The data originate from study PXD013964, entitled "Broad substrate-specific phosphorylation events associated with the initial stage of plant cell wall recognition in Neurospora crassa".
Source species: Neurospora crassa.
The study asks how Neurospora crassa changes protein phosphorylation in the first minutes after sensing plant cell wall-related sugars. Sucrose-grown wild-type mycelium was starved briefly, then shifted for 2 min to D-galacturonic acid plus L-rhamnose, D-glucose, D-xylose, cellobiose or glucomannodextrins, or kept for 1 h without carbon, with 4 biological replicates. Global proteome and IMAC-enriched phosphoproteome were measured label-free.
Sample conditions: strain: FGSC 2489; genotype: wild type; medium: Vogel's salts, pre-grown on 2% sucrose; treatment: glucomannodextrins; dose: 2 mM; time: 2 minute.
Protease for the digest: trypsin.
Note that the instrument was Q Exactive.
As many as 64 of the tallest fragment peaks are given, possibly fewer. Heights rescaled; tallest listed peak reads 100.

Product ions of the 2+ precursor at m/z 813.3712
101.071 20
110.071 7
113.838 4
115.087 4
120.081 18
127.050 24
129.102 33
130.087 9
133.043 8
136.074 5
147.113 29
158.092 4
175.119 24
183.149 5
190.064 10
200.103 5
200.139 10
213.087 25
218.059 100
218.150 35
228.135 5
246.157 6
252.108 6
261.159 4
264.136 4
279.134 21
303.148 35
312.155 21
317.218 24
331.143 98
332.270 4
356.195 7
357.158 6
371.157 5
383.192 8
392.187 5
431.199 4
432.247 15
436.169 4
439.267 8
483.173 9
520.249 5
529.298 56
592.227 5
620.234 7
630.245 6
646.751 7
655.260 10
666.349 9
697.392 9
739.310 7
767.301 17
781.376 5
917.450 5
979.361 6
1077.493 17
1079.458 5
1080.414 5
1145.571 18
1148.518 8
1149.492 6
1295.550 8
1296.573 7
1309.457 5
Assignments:
| m/z | ion |
|---|---|
| 110.071 | H immonium |
| 120.081 | F immonium |
| 129.102 | y1-H2O |
| 130.087 | y1-NH3 |
| 133.043 | a1 |
| 147.113 | y1 |
| 190.064 | a2 |
| 200.139 | y2-H2O |
| 213.087 | PD internal |
| 218.059 | b2 |
| 218.150 | y2 |
| 252.108 | HN internal |
| 261.159 | IF internal |
| 303.148 | a3 |
| 312.155 | PDV internal |
| 317.218 | y3 |
| 331.143 | b3 |
| 383.192 | PDVA internal |
| 432.247 | y4 |
| 483.173 | AC[Carbamidomethyl]HN internal |
| 529.298 | y5 |
| 646.751 | b11-NH3++ |
| 655.260 | b11++ |
| 666.349 | y6 |
| 917.450 | y8 |
| 1077.493 | y9 |
| 1080.414 | b9-NH3 |
| 1148.518 | y10 |
First choice: C[Carbamidomethyl]GIFAC[Carbamidomethyl]HNHPDVAK, probability 99%
Modified residues: carbamidomethylation on C1 and carbamidomethylation on C6 | Molecular formula: C69H104N22O20S2 | Theoretical neutral mass: 1624.7239 Da | Precursor error: +2.4 ppm | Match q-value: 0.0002 | Stretches of unproven order: C1-G2, H7-N8